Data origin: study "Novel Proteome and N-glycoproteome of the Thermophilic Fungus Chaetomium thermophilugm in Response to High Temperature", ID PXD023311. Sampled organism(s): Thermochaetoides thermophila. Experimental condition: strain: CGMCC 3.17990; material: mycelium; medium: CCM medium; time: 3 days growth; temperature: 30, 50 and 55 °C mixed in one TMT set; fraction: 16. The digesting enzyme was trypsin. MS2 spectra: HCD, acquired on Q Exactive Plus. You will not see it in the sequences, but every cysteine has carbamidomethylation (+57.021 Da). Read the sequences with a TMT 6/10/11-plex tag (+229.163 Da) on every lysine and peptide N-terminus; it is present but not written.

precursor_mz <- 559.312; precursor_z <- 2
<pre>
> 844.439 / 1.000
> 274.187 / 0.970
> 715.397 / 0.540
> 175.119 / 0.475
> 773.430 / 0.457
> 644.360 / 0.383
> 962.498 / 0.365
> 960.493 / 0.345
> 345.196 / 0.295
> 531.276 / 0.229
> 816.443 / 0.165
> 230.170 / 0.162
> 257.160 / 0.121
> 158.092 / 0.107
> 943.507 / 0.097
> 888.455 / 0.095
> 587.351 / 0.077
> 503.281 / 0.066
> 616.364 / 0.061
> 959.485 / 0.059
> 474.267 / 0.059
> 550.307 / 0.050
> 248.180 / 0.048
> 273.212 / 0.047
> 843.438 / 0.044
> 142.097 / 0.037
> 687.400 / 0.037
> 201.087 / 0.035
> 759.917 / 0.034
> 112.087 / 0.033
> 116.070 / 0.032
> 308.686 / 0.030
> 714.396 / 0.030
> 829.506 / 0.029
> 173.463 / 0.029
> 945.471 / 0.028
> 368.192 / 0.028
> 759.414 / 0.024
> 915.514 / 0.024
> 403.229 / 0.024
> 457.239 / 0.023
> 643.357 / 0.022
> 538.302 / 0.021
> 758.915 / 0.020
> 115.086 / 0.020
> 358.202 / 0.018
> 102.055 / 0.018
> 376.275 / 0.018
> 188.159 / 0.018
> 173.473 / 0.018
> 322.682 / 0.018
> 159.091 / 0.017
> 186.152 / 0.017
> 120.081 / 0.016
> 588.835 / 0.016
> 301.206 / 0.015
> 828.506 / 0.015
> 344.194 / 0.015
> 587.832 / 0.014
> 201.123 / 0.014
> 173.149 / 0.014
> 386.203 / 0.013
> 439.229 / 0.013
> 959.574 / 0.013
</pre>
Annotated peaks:
102.055 → immonium E
112.087 → immonium R-NH3
158.092 → y1-NH3
159.091 → immonium W
175.119 → y1
201.087 → int AE
230.170 → whole tag
257.160 → y2-NH3
274.187 → y2
345.196 → b1
386.203 → y3-NH3
403.229 → y3
457.239 → y4-NH3
474.267 → y4
503.281 → a2
531.276 → b2
550.307 → precursor-H2O++
587.351 → y5
616.364 → a3
644.360 → b3
687.400 → a4
715.397 → b4
773.430 → y6
816.443 → a5
844.439 → b5
915.514 → a6
943.507 → b6
Putative peptide: DWLAEVR (near certain, 99%)
Modifications: only the fixed ones
Elemental formula: C48[13C]4H81N12[15N]O14
Calculated monoisotopic mass: 1116.6130 Da
Matched intensity: 77%
Protein's organism: Chaetomium thermophilum
Residues whose order the peaks leave open: none